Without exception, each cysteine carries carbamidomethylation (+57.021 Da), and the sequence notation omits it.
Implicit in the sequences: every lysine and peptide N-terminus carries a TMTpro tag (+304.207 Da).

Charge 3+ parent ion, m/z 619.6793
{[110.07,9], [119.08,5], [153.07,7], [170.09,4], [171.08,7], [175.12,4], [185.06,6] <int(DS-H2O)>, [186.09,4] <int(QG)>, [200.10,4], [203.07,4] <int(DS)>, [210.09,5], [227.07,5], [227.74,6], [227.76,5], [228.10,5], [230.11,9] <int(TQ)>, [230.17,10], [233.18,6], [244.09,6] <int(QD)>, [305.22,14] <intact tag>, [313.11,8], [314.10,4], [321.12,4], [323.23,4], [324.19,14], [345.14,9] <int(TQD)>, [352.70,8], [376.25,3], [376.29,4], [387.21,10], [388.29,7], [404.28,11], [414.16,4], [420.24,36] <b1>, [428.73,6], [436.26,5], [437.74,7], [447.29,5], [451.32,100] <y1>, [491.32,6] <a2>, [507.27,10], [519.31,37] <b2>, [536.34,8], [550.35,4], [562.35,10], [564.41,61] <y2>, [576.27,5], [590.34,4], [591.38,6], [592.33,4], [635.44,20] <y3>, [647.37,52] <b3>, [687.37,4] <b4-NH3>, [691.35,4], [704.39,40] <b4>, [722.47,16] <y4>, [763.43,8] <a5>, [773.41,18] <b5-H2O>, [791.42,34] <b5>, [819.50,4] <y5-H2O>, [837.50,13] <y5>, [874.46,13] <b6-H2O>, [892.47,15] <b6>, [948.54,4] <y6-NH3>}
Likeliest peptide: DVQGSTQDSAIK (confidence 0.99)
Modified residues: only the fixed ones
Formula: C66[13C]14H135N17[15N]4O28
Precursor error: +1.3 ppm
Intensity explained: 69%
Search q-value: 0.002
Protein match: Protein disulfide-isomerase A4 (PDIA4, P13667)
Taxon: Homo sapiens
Cleavage: one end was not made by the enzyme

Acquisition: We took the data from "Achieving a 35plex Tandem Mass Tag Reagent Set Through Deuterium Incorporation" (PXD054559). Sample species: Homo sapiens. Recorded for this sample: material: cells. Digestion of the proteins employed trypsin. Frag. method: HCD.